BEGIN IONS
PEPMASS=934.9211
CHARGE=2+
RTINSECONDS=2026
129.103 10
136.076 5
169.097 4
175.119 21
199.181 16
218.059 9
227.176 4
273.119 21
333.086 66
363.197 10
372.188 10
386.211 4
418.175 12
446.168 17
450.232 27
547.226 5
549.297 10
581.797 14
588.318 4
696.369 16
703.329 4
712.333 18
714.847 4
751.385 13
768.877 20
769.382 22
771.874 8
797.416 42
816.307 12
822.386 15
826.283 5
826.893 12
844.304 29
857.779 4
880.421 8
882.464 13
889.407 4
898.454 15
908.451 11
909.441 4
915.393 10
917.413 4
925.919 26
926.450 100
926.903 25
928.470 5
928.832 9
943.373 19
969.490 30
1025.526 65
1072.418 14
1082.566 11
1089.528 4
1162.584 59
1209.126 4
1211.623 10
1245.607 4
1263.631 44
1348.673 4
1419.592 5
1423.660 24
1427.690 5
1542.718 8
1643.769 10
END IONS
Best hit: C[Carbamidomethyl]GDLC[Carbamidomethyl]THVETFVSSTR
Conf.: firm
Modifications: carbamidomethylation on C1 and carbamidomethylation on C5
Elemental formula: C76H121N23O28S2
Share of listed intensity explained: 69%
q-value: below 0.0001
Protein: ATP-dependent clpX-like chaperone, mitochondrial (CLPX, O76031)
Position in protein: 108-123
Species: Homo sapiens
Residues whose order the peaks leave open: C1-G2, S14-T15
Peak annotations: 175.119 is y(1) | 218.059 is b(2) | 333.086 is b(3) | 363.197 is y(3) | 418.175 is a(4) | 446.168 is b(4) | 450.232 is y(4) | 549.297 is y(5) | 581.797 is y(10)^2 | 696.369 is y(6) | 703.329 is y(12)-H2O^2 | 712.333 is y(12)^2 | 768.877 is y(13)^2 | 769.382 is y(13)^2 M+1 | 797.416 is y(7) | 816.307 is a(7) | 844.304 is b(7) | 908.451 is y(8)-H2O | 909.441 is y(8)-NH3 | 925.919 is p-H2O^2 | 926.450 is y(8) | 943.373 is b(8) | 1025.526 is y(9) | 1072.418 is b(9) | 1162.584 is y(10) | 1245.607 is y(11)-H2O | 1263.631 is y(11) | 1419.592 is b(12) | 1423.660 is y(12)

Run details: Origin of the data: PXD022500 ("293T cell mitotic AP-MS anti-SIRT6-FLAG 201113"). Taxonomy: Homo sapiens. Paclitaxel-arrested 293T cells lysed, anti-FLAG immunoprecipitation, SDS-PAGE, in-gel tryptic digestion; nano-LC C18 120 min gradient, Q Exactive HF-X DDA, ion trap CID MS/MS; Sequest HT/Proteome Discoverer and SAINT scoring. Recorded for this sample: strain: HEK293T; material: cells; treatment: paclitaxel (mitotic arrest); time: mitosis; medium: DMEM with 10% fetal bovine serum; extract: anti-FLAG immunoprecipitation, in-gel digest. Digested with trypsin. Peptides were fragmented with HCD.